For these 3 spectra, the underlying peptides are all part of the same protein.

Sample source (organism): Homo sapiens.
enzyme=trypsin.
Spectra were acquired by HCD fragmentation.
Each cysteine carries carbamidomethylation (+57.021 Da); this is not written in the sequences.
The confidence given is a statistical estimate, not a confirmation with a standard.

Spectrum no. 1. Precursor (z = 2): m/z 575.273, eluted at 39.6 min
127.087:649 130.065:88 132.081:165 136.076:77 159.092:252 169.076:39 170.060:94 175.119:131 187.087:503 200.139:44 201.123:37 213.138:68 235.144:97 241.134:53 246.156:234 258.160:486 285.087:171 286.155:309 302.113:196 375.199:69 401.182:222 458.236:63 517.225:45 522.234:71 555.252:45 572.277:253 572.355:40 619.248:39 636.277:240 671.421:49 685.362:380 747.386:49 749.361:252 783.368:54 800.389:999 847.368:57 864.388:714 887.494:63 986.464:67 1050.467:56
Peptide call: VWDLNM(ox)EAR, secure, 99%
Peak labels:
127.087 649 n/a
130.065 88 n/a
132.081 165 n/a
136.076 77 n/a
159.092 252 Imm-W
169.076 39 n/a
170.060 94 n/a
175.119 131 y1
187.087 503 n/a
200.139 44 n/a
201.123 37 n/a
213.138 68 n/a
235.144 97 n/a
241.134 53 n/a
246.156 234 y2
258.160 486 a2
285.087 171 n/a
286.155 309 b2
302.113 196 int. WD
375.199 69 y3
401.182 222 b3
458.236 63 y4-CH4SO
517.225 45 y8-NH3²⁺
522.234 71 y4
555.252 45 n/a
572.277 253 y5-CH4SO
572.355 40 n/a
619.248 39 y5-NH3
636.277 240 y5
671.421 49 n/a
685.362 380 y6-CH4SO
747.386 49 n/a
749.361 252 y6
783.368 54 n/a
800.389 999 y7-CH4SO
847.368 57 y7-NH3
864.388 714 y7
887.494 63 n/a
986.464 67 y8-CH4SO
1050.467 56 y8

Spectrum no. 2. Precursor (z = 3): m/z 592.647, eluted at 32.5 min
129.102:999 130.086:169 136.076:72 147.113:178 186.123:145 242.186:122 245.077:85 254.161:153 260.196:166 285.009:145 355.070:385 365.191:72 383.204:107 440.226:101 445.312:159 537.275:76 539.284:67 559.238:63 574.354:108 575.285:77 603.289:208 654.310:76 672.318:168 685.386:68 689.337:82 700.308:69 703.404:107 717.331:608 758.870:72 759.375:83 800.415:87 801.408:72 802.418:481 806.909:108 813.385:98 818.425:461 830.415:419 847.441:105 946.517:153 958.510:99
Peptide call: RPEGYNLKDEEGKLK, secure, 99%
Peak labels:
129.102 999 y1-H2O
130.086 169 y1-NH3
136.076 72 Imm-Y
147.113 178 y1
186.123 145 int. GK
242.186 122 y2-H2O
245.077 85 int. DE
254.161 153 b2
260.196 166 y2
285.009 145 n/a
355.070 385 n/a
365.191 72 b3-H2O
383.204 107 b3
440.226 101 b4
445.312 159 y4
537.275 76 b9²⁺
539.284 67 n/a
559.238 63 n/a
574.354 108 y5
575.285 77 n/a
603.289 208 b5
654.310 76 n/a
672.318 168 n/a
685.386 68 y6-H2O
689.337 82 a6
700.308 69 b6-NH3
703.404 107 y6
717.331 608 b6
758.870 72 b13²⁺
759.375 83 b13²⁺+i
800.415 87 y7-H2O
801.408 72 n/a
802.418 481 a7
806.909 108 b14-NH3²⁺
813.385 98 b7-NH3
818.425 461 y7
830.415 419 b7
847.441 105 n/a
946.517 153 y8
958.510 99 b8

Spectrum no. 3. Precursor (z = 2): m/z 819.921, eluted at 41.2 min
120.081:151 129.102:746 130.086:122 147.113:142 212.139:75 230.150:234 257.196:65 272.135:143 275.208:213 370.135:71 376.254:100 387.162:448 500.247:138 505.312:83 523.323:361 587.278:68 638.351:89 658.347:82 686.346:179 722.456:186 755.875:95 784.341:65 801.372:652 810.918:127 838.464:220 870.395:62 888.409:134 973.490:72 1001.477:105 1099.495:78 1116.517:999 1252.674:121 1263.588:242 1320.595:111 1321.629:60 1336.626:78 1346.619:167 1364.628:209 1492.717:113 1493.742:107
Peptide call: RDDISVDSLDFTKK, secure, 99%
Peak labels:
120.081 151 Imm-F
129.102 746 y1-H2O
130.086 122 y1-NH3
147.113 142 y1
212.139 75 int. TK-H2O
230.150 234 int. TK
257.196 65 y2-H2O
272.135 143 b2
275.208 213 y2
370.135 71 b3-NH3
376.254 100 y3
387.162 448 b3
500.247 138 b4
505.312 83 y4-H2O
523.323 361 y4
587.278 68 b5
638.351 89 y5
658.347 82 a6
686.346 179 b6
722.456 186 n/a
755.875 95 n/a
784.341 65 b7-NH3
801.372 652 b7
810.918 127 prec-H2O²⁺
838.464 220 y7
870.395 62 b8-H2O
888.409 134 b8
973.490 72 a9
1001.477 105 b9
1099.495 78 b10-NH3
1116.517 999 b10
1252.674 121 y11
1263.588 242 b11
1320.595 111 n/a
1321.629 60 n/a
1336.626 78 n/a
1346.619 167 b12-H2O
1364.628 209 b12
1492.717 113 b13
1493.742 107 n/a

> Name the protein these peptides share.
Serine/threonine-protein phosphatase 2A 55 kDa regulatory subunit B gamma isoform (PPP2R2C, Q9Y2T4).

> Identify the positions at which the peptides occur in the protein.
RPEGYNLKDEEGKLK (126-140), VWDLNMEAR (306-314), RDDISVDSLDFTKK (401-414).

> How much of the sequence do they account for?
38 of 447 residues, which is 9%.